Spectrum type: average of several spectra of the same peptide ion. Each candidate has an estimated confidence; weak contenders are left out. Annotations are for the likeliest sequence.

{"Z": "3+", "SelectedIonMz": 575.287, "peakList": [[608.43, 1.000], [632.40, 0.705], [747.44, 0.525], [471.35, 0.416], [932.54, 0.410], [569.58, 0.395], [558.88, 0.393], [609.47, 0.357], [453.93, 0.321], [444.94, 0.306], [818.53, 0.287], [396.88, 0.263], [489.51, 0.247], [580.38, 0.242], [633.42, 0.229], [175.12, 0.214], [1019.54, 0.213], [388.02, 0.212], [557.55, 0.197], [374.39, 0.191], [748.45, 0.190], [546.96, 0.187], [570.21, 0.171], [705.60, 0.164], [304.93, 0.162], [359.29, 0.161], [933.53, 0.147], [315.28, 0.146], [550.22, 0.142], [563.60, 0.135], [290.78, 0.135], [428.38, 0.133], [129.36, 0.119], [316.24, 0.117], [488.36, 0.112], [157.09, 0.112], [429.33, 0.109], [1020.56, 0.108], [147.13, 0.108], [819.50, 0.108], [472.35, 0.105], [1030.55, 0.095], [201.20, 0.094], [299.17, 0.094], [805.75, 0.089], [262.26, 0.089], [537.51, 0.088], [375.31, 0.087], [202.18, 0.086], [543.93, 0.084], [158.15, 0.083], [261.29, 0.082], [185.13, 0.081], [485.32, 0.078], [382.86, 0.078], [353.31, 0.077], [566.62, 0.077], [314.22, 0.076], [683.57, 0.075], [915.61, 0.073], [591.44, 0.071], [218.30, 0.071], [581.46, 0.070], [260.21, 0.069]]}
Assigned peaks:
y1 +R	175.12
y3 +LA	359.29
y4 +E	488.36
y6 +GS	632.40
y7 +D	747.44
y7 2+	374.39
y8 +A	818.53
y9 +N	932.54
y10 +S	1019.54
y11 2+ +P	558.88
y15 2+	805.75
b4	315.28
b5 +R	471.35
b6 +H	608.43
b6 2+	304.93
b7 2+ +P	353.31
b8 2+ +S	396.88
b9 2+ +N	453.93
b10 2+ +A	489.51
b11 2+ +D	546.96
b14 2+ +GSE	683.57
b6-NH3	591.44
b8-H2O 2+	388.02
b9-H2O 2+	444.94
a6	580.38
y13 2+ or b7	705.60
p-H2O 3+	569.58
b5 iso1	472.35
b6 iso1	609.47
y6 iso1	633.42
y7 iso1	748.45
y8 iso1	819.50
y9 iso1	933.53
y10 iso1	1020.56
Best match: GGSLRHPSNADGSELAR
Assignment confidence: near certain
Next best: nothing close
PTMs: none
Calculated monoisotopic mass: 1722.8398 Da
Explained intensity: 74%
Order not shown by the fragments: S3-L4, G12-S13, L15-A16

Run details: This one is from Zea mays. Fragmentation type: HCD. MS2 resolution: low (0.5 m/z tolerance).